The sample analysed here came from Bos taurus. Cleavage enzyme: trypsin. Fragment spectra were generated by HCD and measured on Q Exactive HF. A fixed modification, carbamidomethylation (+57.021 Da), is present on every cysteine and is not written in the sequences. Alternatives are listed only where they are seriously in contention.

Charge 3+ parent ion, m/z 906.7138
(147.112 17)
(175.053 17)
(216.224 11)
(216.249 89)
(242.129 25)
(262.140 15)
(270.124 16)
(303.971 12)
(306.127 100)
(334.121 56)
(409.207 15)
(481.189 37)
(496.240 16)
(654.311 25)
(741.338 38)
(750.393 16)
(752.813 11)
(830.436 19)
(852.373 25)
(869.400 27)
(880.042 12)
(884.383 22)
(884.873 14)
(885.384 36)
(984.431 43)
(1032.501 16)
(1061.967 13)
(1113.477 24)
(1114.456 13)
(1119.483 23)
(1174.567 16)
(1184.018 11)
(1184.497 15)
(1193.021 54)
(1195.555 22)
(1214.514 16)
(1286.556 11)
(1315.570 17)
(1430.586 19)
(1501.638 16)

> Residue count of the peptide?
It has 23 residues.

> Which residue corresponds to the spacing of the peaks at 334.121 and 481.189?
For a gap of 147.068, the match is phenylalanine (F), with residue mass 147.068.

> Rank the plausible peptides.
* M(+15.99)WFDNQIHEADTTEDQSGTSFDK	0.95

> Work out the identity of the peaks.
m/z 306.127: a2
m/z 334.121: b2
m/z 1193.021: y21²⁺
m/z 984.431: y9
m/z 741.338: y7
m/z 481.189: b3
m/z 885.384: p-CH4SO³⁺
m/z 869.400: y8
m/z 654.311: y6
m/z 852.373: y8-NH3
m/z 1113.477: y10
m/z 1119.483: y20²⁺
m/z 884.383: y16²⁺
m/z 1430.586: y13
m/z 147.112: y1
m/z 1315.570: y12
m/z 1501.638: y14
m/z 270.124: b2-CH4SO
m/z 496.240: y4
m/z 1214.514: y11
m/z 262.140: y2
m/z 1184.497: y21-NH3²⁺
m/z 409.207: y3
m/z 1061.967: y19²⁺
m/z 1184.018: y21-H2O²⁺
m/z 752.813: b12²⁺